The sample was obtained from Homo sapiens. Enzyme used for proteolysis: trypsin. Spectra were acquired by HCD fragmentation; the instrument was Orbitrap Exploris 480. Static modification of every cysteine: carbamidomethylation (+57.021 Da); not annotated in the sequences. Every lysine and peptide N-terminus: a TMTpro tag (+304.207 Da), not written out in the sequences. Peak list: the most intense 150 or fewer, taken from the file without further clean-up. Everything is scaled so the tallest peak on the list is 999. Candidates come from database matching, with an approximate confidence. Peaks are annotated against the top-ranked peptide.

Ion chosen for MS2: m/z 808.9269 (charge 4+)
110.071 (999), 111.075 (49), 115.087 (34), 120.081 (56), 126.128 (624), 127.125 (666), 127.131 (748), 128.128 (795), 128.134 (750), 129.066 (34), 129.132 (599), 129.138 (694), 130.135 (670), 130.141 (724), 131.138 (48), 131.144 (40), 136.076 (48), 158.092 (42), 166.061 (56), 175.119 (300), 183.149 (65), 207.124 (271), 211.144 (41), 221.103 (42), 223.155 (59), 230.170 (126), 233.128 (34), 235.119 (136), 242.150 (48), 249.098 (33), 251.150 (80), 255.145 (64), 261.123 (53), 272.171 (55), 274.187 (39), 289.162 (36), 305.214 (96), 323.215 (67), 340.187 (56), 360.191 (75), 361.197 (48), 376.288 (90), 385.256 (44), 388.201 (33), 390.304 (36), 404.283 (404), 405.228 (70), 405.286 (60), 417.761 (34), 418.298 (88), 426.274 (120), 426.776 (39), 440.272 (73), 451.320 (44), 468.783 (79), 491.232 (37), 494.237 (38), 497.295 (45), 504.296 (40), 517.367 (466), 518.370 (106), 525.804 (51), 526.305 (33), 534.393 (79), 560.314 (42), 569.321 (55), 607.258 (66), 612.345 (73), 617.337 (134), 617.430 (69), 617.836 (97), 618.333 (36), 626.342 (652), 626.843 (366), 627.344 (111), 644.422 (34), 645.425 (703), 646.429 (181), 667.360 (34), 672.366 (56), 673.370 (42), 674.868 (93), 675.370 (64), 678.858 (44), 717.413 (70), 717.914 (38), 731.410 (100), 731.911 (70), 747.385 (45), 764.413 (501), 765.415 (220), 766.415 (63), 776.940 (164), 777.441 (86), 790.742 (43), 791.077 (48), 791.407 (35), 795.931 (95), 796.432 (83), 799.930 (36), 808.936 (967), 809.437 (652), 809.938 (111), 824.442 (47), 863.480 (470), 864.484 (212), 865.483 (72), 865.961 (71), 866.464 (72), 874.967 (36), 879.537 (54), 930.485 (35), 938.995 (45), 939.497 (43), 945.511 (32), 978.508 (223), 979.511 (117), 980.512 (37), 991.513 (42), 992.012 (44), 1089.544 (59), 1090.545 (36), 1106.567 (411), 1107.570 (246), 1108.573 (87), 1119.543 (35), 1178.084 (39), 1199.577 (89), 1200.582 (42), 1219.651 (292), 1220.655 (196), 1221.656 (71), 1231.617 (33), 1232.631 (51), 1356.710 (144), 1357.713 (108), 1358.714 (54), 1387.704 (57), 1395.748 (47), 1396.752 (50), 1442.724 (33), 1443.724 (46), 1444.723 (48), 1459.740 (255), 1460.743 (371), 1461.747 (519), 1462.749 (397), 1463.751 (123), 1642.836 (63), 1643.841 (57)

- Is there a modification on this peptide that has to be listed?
  Negative.

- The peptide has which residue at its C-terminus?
  Arginine, written R.

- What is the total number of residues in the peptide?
  The peptide has 27 residues.

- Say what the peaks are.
  y_1+ at 175.12; y_2+ at 274.19; y_3+ at 405.23; y_4+ at 504.30; y_5+ at 667.36; y_6+ at 764.41; y_7+ at 863.48; y_8+ at 978.51; y_9+ at 1106.57; y_10+ at 1219.65; y_11+ at 1356.71; y_11++ at 678.86; y_14+ at 1642.84; y_17++ at 991.51; b_1+ at 404.28; b_2+ at 517.37; b_3+ at 645.43; b_5+ at 879.54; b_5++ at 440.27; b_6++ at 468.78; b_7++ at 497.30; b_8++ at 525.80; b_9++ at 569.32; b_10++ at 626.34; b_11++ at 674.87; b_12++ at 731.41; b_13++ at 795.93; b_14++ at 824.44; b_15++ at 874.97; b_16++ at 939.00; b_20+++ at 790.74; y_1-NH3+ at 158.09; y_3-NH3+ at 388.20; y_9-NH3+ at 1089.54; b_9-H2O++ at 560.31; b_10-H2O++ at 617.34; b_15-H2O++ at 865.96; b_16-NH3++ at 930.49; a_1+ at 376.29; a_3+ at 617.43; int. PL-CO at 183.15; int. PH-CO at 207.12; int. PL at 211.14; int. HL-CO at 223.16; int. PY-CO at 233.13; int. PH at 235.12; int. IQ at 242.15; int. HL at 251.15; int. PY at 261.12; int. PLE at 340.19; int. VPY at 360.19; int. PYVM at 491.23; int. HLQD at 494.24; immonium H at 110.07; immonium Y at 136.08; whole tag at 305.21; reporter at 126.13; reporter at 127.13; reporter at 127.13; reporter at 128.13; reporter at 128.13; reporter at 129.13; reporter at 129.14; reporter at 130.14; reporter at 130.14; reporter at 131.14; reporter at 131.14; immonium H isotope at 111.08; b_1+ isotope at 405.29; b_2+ isotope at 518.37; b_8++ isotope at 526.31; b_10-H2O++ isotope at 617.84; b_10-H2O++ 2nd isotope at 618.33; b_10++ isotope at 626.84; b_10++ 2nd isotope at 627.34; b_3+ isotope at 646.43; b_11++ isotope at 675.37; b_12++ isotope at 731.91; y_6+ isotope at 765.42; y_6+ 2nd isotope at 766.42; b_20+++ isotope at 791.08; b_20+++ 2nd isotope at 791.41; b_13++ isotope at 796.43; y_7+ isotope at 864.48; y_7+ 2nd isotope at 865.48; b_15-H2O++ isotope at 866.46; b_16++ isotope at 939.50; y_8+ isotope at 979.51; y_8+ 2nd isotope at 980.51; y_17++ isotope at 992.01; y_9-NH3+ isotope at 1090.55; y_9+ isotope at 1107.57; y_9+ 2nd isotope at 1108.57; y_10+ isotope at 1220.66; y_10+ 2nd isotope at 1221.66; y_11+ isotope at 1357.71; y_11+ 2nd isotope at 1358.71; y_14+ isotope at 1643.84

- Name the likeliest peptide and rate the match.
  VIQPHGGGSNPLEGTQHLQDVPYVMVR, 99%

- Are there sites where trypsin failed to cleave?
  No, none.